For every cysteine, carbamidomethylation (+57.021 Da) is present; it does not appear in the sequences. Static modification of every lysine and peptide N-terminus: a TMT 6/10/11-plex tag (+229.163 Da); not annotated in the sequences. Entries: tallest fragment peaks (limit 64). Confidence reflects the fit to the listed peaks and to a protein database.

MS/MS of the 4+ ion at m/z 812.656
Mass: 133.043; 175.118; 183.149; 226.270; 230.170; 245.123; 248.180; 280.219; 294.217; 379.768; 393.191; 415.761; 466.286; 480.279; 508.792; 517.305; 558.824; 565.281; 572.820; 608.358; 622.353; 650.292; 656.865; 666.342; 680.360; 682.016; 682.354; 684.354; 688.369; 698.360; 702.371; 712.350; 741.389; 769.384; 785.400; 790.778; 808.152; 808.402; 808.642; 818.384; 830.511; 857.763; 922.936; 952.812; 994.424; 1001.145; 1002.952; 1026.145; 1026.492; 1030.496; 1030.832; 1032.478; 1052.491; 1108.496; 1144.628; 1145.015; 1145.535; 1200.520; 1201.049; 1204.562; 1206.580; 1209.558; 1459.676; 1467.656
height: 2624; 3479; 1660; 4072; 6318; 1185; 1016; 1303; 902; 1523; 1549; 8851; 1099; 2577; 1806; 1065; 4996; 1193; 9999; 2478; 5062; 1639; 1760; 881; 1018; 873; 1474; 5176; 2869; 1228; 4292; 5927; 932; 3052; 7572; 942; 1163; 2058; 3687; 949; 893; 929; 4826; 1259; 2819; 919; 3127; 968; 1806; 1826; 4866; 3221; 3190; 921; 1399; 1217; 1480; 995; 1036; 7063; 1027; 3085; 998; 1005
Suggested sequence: KQDEGQVCPLCNRPLAGSEQEMSR (firm)
Elemental formula: C127[13C]8H225N39[15N]2O45S3 | Theoretical neutral mass: 3246.5949 Da | Matched intensity: 52% | Bond coverage: 12 of 23 | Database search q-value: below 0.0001 | Residues the ladder does not order: Q2-D3, P9-R13, P14-L15, A16-E19, Q20-E21, M22-S23
Fragment assignments:
- 133.043: imm(C(cam))
- 175.118: y1
- 230.170: tag ion
- 245.123: y2-NH3
- 294.217: b1++
- 393.191: y3
- 415.761: b3++
- 480.279: b4++
- 508.792: b5++
- 572.820: b6++
- 622.353: b7++
- 650.292: y5
- 682.016: b13+++
- 682.354: b13+++ isotope
- 702.371: b8++
- 808.152: parent-H2O++++
- 808.402: parent-NH3++++
- 830.511: b3
- 922.936: y16++
- 994.424: y9
- 1002.952: y17++
- 1052.491: y18++
- 1144.628: b6
- 1145.015: y20++
- 1201.049: y21-NH3++
- 1204.562: y11
- 1209.558: y21++

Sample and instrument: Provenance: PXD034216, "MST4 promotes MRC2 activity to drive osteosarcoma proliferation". This one is from Homo sapiens. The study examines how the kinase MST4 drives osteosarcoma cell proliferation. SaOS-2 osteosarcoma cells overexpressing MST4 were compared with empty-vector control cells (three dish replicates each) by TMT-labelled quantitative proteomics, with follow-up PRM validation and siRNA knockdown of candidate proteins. Sample details: strain: SaOS-2; material: osteosarcoma cells; tmt mix: MST4 overexpression and empty vector control, three replicates each. Enzyme used for proteolysis: trypsin. The spectra come from Orbitrap Fusion, and fragmentation was by HCD.